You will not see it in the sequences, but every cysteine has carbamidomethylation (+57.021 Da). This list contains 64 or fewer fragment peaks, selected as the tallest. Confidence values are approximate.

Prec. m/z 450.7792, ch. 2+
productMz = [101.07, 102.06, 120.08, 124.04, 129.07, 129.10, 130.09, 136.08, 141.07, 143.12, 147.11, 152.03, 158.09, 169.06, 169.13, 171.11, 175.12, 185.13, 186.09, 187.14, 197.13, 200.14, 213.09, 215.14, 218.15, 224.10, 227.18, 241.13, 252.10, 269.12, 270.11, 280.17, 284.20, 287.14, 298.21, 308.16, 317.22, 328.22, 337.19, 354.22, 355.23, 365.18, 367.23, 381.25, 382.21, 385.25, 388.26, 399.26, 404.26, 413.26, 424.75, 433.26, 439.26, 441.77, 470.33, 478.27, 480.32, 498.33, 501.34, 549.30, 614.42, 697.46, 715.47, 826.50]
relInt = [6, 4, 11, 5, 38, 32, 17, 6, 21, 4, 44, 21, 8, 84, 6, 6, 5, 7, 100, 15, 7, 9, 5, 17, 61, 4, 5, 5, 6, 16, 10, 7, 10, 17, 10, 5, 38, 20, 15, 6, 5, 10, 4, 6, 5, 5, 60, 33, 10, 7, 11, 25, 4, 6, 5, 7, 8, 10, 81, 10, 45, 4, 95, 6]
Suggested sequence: GQTLLAVAK
Assignment confidence: confident
Elemental formula: C40H73N11O12
Theoretical neutral mass: 899.5440 Da
Cleavages seen: 7 of 8
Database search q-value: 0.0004
Protein's organism: Homo sapiens
Neutral mass: 899.544 Da
What each peak is: y1 (147.11), y2 (218.15), y3 (317.22), y4 (388.26), y5 (501.34), y6 (614.42), y7 (715.47), b2 (186.09), b3 (287.14), y1-18 (129.10), y1-17 (130.09), y2-18 (200.14), y7-18 (697.46), y8-17 (826.50), y8-18^2 (413.26), b2-17 (169.06), b3-18 (269.12), b3-17 (270.11), b4-18 (382.21), a2 (158.09), precursor-18^2 (441.77), AV-28 internal (143.12), AV internal (171.11), LA internal (185.13), TL-28 internal (187.14), TL-18 internal (197.13), TL internal (215.14), LL internal (227.18), LAV internal (284.20), LLA internal (298.21), TLL internal (328.22), LAVA internal (355.23), TLLA internal (399.26), imm. Q (101.07)

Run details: Source organism: Homo sapiens. Proteins were proteolysed with trypsin. The fragmentation method was HCD.